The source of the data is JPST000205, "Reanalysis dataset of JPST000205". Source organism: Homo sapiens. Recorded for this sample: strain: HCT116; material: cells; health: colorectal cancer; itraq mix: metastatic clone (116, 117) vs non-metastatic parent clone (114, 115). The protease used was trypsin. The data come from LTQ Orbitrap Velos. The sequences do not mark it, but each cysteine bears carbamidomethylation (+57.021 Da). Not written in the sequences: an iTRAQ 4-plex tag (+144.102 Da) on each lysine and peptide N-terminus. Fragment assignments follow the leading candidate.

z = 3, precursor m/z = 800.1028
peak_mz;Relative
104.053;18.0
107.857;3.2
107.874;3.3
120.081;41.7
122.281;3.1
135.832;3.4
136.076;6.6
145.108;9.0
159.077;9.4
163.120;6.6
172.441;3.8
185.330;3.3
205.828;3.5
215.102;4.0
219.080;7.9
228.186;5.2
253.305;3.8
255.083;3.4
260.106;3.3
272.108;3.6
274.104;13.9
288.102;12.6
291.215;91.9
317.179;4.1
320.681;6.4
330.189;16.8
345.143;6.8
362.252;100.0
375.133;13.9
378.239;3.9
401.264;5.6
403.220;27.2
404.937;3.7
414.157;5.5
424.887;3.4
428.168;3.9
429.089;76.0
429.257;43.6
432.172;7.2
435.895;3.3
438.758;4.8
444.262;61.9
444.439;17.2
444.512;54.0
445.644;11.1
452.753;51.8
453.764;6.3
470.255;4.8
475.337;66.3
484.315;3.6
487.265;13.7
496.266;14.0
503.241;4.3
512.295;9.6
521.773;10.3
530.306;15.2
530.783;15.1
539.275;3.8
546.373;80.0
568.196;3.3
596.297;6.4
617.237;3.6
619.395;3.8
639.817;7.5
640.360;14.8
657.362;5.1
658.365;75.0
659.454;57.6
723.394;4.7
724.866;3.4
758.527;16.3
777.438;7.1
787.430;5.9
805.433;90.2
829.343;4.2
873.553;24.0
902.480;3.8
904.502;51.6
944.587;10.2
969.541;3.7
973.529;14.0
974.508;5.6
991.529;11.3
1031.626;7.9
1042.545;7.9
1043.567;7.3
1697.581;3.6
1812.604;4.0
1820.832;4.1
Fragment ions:
- y1 +K, 291.215
- y2 +A, 362.252
- y3 +L, 475.337
- y4 +A, 546.373
- y5 +L, 659.454
- y6 +V, 758.527
- y7 +D, 873.553
- y8 +A, 944.587
- y9 +S, 1031.626
- b2 +NA, 330.189
- b3 +V, 429.257
- b4 +T, 530.306
- b5 +Q, 658.365
- b6 +F, 805.433
- b7 +V, 904.502
- b8 +S, 991.529
- b4-H2O, 512.295
- b5-H2O, 640.360
- b6-H2O, 787.430
- b8-H2O, 973.529
- b8-NH3, 974.508
- a3, 401.264
- a6, 777.438
- SA internal, 159.077
- DV internal, 215.102
- SM internal, 219.080
- SAD internal, 274.104
- ASAD internal, 345.143
- immonium M, 104.053
- immonium F, 120.081
- whole tag, 145.108
Proposed sequence: NAVTQFVSSMSASADVLALAK
Est. probability: 0.99
Formula: C99[13C]6H176N26[15N]2O33S | Calculated monoisotopic mass: 2397.2817 Da | Error: +2.0 ppm | Matched intensity: 62% | Bonds covered: 16 of 20 | Observed mass: 2397.287 Da